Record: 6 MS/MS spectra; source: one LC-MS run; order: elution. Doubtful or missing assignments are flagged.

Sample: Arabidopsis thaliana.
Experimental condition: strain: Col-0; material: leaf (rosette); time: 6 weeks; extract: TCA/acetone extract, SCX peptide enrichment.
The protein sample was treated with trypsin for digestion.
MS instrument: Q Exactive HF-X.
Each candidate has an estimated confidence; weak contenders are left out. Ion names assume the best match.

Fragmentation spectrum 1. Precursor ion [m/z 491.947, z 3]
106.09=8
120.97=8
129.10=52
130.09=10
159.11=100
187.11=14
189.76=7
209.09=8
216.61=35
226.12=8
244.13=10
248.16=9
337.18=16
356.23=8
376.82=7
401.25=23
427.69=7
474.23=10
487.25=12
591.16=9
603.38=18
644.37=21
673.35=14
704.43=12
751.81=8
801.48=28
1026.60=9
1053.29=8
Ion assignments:
| m/z | ion |
|---|---|
| 248.16 | y2 |
| 603.38 | y6 |
| 704.43 | y7 |
| 801.48 | y8 |
| 401.25 | y8++ |
| 644.37 | y12++ |
| 187.11 | b2 |
| 673.35 | b6 |
| 337.18 | b6++ |
| 129.10 | y1-H2O |
| 130.09 | y1-NH3 |
| 1026.60 | y10-H2O |
| 159.11 | a2 |
| 244.13 | internal DK |
| 356.23 | internal GAKV |
| 487.25 | internal DKKD |
Best hit: SVDKKDPTGAKVTK
Assignment confidence: 90%
Matched intensity: 74% | Cleavages seen: 5 of 13 | Residues the ladder does not order: S1-V2, D3-D6, G9-V12, T13-K14

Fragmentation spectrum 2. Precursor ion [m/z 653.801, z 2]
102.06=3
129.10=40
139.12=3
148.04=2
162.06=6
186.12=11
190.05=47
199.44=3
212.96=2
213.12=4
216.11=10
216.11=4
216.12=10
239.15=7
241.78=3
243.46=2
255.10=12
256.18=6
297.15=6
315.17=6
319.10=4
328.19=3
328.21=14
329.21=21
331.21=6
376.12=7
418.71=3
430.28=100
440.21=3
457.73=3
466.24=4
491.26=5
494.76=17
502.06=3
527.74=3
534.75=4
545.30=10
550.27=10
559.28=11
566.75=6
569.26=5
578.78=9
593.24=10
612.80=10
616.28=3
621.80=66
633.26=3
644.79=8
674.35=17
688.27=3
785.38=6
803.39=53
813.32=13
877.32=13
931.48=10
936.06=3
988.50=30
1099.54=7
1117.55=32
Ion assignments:
| m/z | ion |
|---|---|
| 545.30 | y4 |
| 674.35 | y5 |
| 803.39 | y6 |
| 931.48 | y7 |
| 466.24 | y7++ |
| 988.50 | y8 |
| 494.76 | y8++ |
| 1117.55 | y9 |
| 559.28 | y9++ |
| 190.05 | b1 |
| 319.10 | b2 |
| 376.12 | b3 |
| 633.26 | b5 |
| 785.38 | y6-H2O |
| 457.73 | y7-NH3++ |
| 1099.54 | y9-H2O |
| 550.27 | y9-H2O++ |
| 255.10 | b2-CH4SO |
| 440.21 | b4-CH4SO |
| 569.26 | b5-CH4SO |
| 162.06 | a1 |
| 621.80 | parent-CH4SO++ |
| 644.79 | parent-H2O++ |
| 186.12 | internal GK |
| 297.15 | internal EGK-H2O |
| 315.17 | internal EGK |
| 102.06 | imm(E) |
Best hit: (+42.01)-M(+15.99)EGKEEEAK(+42.01)R
Assignment confidence: 99%
Matched intensity: 55% | Cleavages seen: 6 of 9 | Residues the ladder does not order: E7-R10

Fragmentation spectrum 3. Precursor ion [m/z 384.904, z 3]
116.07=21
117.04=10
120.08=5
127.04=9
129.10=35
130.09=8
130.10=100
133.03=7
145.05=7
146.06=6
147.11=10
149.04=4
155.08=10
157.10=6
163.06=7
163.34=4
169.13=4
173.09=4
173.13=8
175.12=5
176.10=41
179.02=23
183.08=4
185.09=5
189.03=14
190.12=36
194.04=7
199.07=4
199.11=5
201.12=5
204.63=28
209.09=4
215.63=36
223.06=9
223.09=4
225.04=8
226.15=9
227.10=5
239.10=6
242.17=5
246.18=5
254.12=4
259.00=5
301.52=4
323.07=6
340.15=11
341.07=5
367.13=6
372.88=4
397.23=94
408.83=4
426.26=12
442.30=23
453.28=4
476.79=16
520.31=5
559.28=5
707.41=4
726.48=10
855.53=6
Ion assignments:
| m/z | ion |
|---|---|
| 147.11 | y1 |
| 246.18 | y2 |
| 173.13 | y3++ |
| 442.30 | y4 |
| 726.48 | y7 |
| 855.53 | y8 |
| 476.79 | y9++ |
| 520.31 | y10++ |
| 201.12 | b2 |
| 129.10 | y1-H2O |
| 130.09 | y1-NH3 |
Best hit: ISPEGKVPVVK
Assignment confidence: 90%
Matched intensity: 17% | Cleavages seen: 8 of 10 | Residues the ladder does not order: G5-V7

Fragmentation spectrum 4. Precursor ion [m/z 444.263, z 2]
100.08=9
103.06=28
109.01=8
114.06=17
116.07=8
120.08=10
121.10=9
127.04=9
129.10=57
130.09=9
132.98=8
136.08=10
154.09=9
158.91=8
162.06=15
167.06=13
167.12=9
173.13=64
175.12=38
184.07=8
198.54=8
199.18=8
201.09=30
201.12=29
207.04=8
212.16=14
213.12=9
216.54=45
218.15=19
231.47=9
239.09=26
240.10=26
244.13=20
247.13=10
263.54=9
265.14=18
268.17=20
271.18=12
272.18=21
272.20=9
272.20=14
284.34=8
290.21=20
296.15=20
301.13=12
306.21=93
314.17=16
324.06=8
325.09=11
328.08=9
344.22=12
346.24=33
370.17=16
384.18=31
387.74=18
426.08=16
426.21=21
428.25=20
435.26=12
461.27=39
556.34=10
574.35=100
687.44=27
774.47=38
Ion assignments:
| m/z | ion |
|---|---|
| 218.15 | y2 |
| 346.24 | y3 |
| 461.27 | y4 |
| 574.35 | y5 |
| 687.44 | y6 |
| 344.22 | y6++ |
| 774.47 | y7 |
| 387.74 | y7++ |
| 114.06 | b1 |
| 201.09 | b2 |
| 314.17 | b3 |
| 129.10 | y1-H2O |
| 130.09 | y1-NH3 |
| 201.12 | y2-NH3 |
| 556.34 | y5-H2O |
| 435.26 | parent-H2O++ |
| 428.25 | internal LDKA |
Best hit: (+42.01)-ASLLDKAK
Assignment confidence: 90%
Matched intensity: 37% | Cleavages seen: 6 of 7 | Residues the ladder does not order: A7-K8

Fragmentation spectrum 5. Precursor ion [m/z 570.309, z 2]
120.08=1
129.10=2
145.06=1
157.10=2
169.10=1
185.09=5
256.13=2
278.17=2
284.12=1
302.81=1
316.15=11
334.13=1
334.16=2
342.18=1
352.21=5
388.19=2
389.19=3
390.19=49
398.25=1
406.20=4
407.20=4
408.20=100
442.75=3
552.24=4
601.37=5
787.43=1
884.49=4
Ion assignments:
| m/z | ion |
|---|---|
| 601.37 | y5 |
| 787.43 | y7 |
| 884.49 | y8 |
| 442.75 | y8++ |
| 185.09 | b2 |
| 256.13 | b3 |
| 129.10 | y1-H2O |
| 157.10 | a2 |
| 120.08 | imm(F) |
Best hit: SPAPGEPPFIK
Assignment confidence: 75%
Not ruled out: something else (25%)

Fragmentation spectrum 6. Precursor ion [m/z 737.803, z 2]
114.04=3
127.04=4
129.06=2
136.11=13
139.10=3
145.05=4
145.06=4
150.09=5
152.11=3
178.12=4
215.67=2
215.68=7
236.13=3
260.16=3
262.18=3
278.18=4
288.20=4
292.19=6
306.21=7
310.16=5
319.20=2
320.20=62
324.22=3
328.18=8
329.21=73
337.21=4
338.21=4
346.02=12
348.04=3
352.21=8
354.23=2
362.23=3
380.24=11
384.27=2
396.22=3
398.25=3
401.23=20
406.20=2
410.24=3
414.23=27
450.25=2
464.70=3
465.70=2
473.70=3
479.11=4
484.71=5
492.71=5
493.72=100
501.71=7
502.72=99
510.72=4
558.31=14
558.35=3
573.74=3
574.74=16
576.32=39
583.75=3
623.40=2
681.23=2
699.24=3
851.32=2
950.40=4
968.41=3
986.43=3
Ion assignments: no ion series assigned
Best hit: no reliable match